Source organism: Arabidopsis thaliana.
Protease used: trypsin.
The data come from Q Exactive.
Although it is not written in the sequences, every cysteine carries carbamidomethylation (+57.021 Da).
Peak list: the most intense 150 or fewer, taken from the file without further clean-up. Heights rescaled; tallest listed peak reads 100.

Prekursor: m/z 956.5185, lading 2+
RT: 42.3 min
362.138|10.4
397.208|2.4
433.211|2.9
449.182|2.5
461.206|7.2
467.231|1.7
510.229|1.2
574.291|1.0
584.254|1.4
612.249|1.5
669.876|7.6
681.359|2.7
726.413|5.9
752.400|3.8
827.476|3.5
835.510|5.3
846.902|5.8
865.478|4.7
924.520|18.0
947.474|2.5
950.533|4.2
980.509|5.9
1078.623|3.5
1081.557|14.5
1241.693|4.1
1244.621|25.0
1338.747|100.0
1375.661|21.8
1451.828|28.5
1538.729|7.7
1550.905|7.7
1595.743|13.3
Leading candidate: DM[+15.9949]VVLPYKDSLLLFSR 99%
Modified residues: oxidation on M2; Molecular formula: C88H142N20O25S; Mass error: +2.5 ppm; Backbone bonds with an ion: 8 of 15; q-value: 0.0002; Stretches of unproven order: D1-V3, S10-L13, F14-R16
Peak assignments:
b3 362.138
b4-CH4SO 397.208
a4 433.211
b4 461.206
b5 574.291
y11++ 669.876
y12++ 726.413
b13++ 752.400
y7 835.510
parent-CH4SO++ 924.520
y8 950.533
y9 1078.623
y10 1241.693
y11 1338.747
y12 1451.828
y13 1550.905
Probable co-eluting peptide: GYPGYMYTDLATIYER/2 at m/z 956.94, with y5 681.359, y7 865.478, y8 980.509, y9 1081.557, y10 1244.621, y11 1375.661, y12 1538.729, y13 1595.743